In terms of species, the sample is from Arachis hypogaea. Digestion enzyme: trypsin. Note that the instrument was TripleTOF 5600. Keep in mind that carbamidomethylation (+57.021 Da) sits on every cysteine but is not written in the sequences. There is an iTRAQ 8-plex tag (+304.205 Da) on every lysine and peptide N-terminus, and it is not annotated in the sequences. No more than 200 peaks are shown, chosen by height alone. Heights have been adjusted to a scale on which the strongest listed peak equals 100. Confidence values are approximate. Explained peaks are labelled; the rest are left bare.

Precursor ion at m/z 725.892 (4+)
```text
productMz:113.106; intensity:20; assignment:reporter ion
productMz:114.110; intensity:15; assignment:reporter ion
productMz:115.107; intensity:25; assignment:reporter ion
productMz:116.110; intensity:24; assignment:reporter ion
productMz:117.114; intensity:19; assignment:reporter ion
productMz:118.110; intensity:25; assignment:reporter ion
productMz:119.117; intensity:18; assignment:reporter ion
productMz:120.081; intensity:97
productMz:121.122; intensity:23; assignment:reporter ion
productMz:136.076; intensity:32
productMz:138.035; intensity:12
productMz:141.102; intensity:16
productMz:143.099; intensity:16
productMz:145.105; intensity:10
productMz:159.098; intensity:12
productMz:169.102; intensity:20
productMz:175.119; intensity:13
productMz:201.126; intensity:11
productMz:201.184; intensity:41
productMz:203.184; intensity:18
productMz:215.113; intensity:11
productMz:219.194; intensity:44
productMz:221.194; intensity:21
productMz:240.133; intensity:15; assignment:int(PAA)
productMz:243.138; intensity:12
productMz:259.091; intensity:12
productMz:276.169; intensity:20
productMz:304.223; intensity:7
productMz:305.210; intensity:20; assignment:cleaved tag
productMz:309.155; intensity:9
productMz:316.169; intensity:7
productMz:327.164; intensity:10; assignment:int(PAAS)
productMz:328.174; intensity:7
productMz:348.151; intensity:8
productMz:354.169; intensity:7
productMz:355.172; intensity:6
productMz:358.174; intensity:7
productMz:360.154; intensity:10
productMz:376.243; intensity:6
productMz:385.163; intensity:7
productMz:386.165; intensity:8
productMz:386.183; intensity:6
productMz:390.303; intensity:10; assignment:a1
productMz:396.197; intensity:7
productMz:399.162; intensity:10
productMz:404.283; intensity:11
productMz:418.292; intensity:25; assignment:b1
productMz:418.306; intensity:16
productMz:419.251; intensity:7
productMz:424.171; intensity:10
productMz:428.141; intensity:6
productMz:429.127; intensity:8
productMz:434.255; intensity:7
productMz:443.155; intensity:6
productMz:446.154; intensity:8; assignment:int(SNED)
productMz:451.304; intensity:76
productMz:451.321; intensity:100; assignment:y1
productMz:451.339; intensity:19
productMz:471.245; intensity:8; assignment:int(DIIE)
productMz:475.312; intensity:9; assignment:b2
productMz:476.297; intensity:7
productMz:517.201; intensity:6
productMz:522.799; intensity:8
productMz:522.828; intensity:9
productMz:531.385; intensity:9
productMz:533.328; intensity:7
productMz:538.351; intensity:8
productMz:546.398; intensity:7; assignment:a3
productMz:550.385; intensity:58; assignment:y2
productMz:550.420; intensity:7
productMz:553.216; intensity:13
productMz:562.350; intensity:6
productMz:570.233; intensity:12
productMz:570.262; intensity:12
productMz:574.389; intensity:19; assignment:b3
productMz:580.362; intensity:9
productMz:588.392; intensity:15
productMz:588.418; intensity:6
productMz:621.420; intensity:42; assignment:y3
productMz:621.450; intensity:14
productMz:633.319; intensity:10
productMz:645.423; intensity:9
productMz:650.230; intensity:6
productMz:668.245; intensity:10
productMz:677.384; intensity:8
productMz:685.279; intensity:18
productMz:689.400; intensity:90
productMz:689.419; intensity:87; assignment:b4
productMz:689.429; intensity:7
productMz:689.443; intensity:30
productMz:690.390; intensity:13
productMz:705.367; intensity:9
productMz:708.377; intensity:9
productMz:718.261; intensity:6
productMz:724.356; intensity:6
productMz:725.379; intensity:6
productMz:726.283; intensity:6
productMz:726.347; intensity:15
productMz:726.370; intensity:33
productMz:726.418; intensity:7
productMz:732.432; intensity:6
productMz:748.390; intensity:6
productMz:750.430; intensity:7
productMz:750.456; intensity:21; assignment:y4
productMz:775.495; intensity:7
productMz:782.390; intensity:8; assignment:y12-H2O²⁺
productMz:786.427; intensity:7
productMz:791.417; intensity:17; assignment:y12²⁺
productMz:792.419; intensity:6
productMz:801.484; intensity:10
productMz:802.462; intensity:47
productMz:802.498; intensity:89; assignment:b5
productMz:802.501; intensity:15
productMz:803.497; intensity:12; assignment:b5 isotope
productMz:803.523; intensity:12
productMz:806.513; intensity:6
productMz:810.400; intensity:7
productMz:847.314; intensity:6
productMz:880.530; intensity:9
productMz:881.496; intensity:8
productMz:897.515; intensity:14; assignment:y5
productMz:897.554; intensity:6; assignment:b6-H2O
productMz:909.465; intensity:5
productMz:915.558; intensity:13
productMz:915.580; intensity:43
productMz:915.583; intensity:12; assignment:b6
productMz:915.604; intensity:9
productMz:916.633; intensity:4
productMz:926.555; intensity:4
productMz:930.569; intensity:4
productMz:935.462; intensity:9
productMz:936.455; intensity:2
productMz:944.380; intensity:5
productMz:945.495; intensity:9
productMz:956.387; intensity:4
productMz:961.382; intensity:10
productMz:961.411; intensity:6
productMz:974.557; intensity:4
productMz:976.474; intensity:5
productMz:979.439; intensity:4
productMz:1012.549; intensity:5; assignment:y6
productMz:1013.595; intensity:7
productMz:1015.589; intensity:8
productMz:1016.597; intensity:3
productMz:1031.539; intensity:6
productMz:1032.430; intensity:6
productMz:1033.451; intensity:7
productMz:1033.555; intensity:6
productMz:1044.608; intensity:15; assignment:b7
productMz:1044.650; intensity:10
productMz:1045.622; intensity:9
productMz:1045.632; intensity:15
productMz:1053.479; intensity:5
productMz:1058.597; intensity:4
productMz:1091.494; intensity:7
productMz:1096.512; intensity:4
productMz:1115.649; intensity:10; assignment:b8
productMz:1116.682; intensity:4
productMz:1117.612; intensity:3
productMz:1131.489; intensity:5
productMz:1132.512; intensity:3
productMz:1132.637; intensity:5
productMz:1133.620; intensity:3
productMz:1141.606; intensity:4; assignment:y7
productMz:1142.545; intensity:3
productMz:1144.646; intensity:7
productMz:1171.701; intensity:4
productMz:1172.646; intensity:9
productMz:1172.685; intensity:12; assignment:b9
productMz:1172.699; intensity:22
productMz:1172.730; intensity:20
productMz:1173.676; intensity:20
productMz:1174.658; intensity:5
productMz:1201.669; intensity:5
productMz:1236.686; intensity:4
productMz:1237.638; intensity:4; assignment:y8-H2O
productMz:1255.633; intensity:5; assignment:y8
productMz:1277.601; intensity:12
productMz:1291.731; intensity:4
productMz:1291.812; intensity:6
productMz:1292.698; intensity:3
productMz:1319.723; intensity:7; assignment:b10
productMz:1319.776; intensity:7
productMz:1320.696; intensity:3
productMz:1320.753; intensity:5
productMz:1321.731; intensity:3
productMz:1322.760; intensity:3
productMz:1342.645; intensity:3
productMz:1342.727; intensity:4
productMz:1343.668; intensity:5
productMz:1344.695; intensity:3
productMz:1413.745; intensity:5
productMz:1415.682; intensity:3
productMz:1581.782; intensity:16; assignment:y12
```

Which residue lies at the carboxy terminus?
K = lysine.

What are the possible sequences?
LGVDIIEAGFPAASNEDFEAVK (confident, 99%)

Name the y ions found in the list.
y1, y2, y3, y4, y5, y6, y7, y8 and y12.